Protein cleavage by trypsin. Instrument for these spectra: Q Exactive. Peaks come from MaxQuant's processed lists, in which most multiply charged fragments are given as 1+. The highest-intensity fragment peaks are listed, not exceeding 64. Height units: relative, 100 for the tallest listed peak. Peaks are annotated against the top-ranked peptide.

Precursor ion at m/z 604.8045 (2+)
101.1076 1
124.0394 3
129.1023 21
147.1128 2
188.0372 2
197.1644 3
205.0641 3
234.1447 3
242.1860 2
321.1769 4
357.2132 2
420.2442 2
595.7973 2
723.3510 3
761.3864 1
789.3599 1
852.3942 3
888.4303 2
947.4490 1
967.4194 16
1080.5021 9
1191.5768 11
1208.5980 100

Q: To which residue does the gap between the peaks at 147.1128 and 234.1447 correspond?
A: Difference 87.0319, in line with serine (S) (residue mass 87.0320).

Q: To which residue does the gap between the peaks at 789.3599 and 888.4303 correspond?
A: The gap comes to 99.0704. The residue that fits is valine (V), residue mass 99.0684.

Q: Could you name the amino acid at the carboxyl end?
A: The residue is lysine (K).

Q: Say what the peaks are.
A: 101.1076: a1, 129.1023: y1-H2O, 147.1128: y1, 234.1447: y2, 242.1860: b2, 321.1769: y3, 357.2132: b3, 420.2442: y4, 595.7973: parent-H2O++, 723.3510: y7, 789.3599: b7, 852.3942: y8, 888.4303: b8, 967.4194: y9, 1080.5021: y10, 1208.5980: parent

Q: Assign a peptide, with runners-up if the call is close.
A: KIDESSEVSSK (99%)

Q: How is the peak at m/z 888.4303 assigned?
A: Assignment for m/z 888.4303: b8, i.e. the first 8 residues (KIDESSEV), charge 1+.

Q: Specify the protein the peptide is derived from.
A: Opsin-1, short-wave-sensitive 1 (opn1sw1, Q9W6A9), residues 318 to 328.

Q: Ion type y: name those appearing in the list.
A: y1, y2, y3, y4, y7, y8, y9 and y10.

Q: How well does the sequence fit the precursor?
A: Taking 604.8039 as the calculated m/z, the error equals +1.0 ppm.